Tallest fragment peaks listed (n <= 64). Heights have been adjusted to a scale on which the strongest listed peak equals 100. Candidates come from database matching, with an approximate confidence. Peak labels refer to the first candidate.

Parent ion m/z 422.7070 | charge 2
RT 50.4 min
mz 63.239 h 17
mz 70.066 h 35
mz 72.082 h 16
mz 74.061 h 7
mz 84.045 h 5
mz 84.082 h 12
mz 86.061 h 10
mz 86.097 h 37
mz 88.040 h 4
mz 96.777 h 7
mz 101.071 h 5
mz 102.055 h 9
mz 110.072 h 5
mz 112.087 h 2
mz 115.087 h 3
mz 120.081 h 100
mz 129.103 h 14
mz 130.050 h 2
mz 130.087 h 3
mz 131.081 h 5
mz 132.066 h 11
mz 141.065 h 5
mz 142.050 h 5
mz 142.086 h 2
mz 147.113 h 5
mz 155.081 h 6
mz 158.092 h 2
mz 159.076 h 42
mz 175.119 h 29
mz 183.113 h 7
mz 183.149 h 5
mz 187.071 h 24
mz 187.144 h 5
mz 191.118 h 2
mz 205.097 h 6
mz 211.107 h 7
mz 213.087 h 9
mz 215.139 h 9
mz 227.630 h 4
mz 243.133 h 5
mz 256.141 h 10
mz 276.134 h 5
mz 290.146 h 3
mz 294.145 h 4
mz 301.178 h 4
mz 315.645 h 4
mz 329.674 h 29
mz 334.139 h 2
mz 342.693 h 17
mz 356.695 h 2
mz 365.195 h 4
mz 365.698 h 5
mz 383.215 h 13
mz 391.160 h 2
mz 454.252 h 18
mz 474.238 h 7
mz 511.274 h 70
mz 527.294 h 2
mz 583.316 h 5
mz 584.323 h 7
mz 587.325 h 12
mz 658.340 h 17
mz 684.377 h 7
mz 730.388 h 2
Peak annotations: 88.040 = a1; 110.072 = Imm-H; 112.087 = Imm-R-NH3; 120.081 = Imm-F; 158.092 = y1-NH3; 159.076 = a2; 175.119 = y1; 187.071 = b2; 205.097 = internal FG; 227.630 = y4 2+; 256.141 = y5 2+; 276.134 = internal AFG; 329.674 = y6 2+; 334.139 = b3; 365.195 = y7 2+; 383.215 = y3; 391.160 = b4; 454.252 = y4; 511.274 = y5; 658.340 = y6
Peptide: DAFGAAHR
ID confidence: 99%
Theoretical neutral mass: 843.3987 Da
Bond coverage: 6 of 7
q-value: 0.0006
Cleavage: one end was not made by the enzyme
Order not fixed by the main ion series: A6-H7

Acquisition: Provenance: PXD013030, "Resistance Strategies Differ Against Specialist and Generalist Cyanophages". Sample conditions: organism: Synechococcus; treatment: cyanophage infection. Digested with trypsin. These are HCD spectra acquired on Q Exactive.